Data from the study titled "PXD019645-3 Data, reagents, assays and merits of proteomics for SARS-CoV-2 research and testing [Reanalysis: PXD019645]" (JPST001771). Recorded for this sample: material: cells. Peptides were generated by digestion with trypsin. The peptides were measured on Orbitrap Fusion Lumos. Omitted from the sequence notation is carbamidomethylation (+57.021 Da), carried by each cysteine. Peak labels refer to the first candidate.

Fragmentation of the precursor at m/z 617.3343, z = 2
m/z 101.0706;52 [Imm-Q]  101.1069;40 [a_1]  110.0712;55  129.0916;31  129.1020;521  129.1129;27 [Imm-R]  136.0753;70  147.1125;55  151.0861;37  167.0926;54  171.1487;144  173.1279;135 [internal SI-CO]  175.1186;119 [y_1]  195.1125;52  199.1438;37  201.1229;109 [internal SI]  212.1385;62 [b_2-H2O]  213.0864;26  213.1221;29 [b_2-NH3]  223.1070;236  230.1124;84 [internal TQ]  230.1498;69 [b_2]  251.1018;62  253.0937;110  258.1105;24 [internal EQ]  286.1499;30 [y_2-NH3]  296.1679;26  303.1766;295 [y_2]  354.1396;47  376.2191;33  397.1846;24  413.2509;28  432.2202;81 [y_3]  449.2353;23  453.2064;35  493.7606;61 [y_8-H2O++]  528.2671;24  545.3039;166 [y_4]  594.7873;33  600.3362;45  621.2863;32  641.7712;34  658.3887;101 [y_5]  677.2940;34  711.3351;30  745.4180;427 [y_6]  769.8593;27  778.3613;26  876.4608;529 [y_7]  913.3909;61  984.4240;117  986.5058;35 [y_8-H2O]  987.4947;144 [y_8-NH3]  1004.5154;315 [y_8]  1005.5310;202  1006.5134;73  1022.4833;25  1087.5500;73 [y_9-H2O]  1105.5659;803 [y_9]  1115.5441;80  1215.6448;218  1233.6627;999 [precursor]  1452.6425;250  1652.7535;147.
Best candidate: KTQMSILEQR - tentative, 50% or KTQMSIIEQR - tentative, 50%